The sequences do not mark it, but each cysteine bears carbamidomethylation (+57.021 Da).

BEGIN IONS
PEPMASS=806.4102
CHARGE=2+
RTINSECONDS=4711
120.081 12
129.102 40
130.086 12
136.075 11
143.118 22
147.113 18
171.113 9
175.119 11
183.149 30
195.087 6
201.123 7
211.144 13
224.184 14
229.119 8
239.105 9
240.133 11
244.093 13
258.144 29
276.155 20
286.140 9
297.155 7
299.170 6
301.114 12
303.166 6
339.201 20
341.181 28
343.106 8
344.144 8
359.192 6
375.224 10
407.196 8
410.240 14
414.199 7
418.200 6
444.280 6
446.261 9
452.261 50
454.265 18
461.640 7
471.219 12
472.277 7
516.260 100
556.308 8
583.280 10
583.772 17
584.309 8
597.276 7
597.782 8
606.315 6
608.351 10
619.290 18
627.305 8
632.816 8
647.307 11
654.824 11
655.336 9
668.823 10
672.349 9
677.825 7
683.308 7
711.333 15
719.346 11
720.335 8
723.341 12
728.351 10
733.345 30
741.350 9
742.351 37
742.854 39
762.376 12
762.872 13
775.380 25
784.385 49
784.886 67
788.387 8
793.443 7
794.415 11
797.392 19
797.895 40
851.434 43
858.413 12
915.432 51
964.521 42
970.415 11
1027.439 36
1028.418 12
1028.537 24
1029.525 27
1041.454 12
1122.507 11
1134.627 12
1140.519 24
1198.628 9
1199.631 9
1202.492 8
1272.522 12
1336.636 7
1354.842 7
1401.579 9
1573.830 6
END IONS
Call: GLDQGILGGEGVPPM(ox)R (prob. 0.99)
Elemental formula: C68H114N20O23S | Theoretical neutral mass: 1610.8086 Da | Precursor error: -1.7 ppm | Explained intensity: 33% | Cleavages seen: 10 of 15 | Neutral mass: 1610.806 Da | Order not fixed by the main ion series: G1-L2, G9-E10, G11-V12, P13-M15
Ions assigned: a2 143.12, b2 171.11, y1 175.12, internal-GGE 244.09, a3 258.14, b3 286.14, internal-QGI 299.17, internal-DQG 301.11, b4 414.20, y4-CH4SO 452.26, b5 471.22, y4 516.26, a6 556.31, b6 584.31, y6-CH4SO 608.35, y6 672.35, y8-CH4SO 794.42, precursor-NH3²⁺ 797.90, y9-CH4SO 851.43, y8 858.41, y9 915.43, y10-CH4SO 964.52, y12-CH4SO 1134.63, y12 1198.63, y12 M+1 1199.63

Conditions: Experimental condition: organism: Arabidopsis thaliana; strain: Col-0; material: purified chloroplasts from rosette leaves; time: about 9 weeks after sowing; medium: potting mix, short day (10 h light); extract: PreOmics iST lysis, S-trap tryptic digest. For digestion, trypsin was used. Precursors were fragmented using HCD; instrument: Q Exactive HF.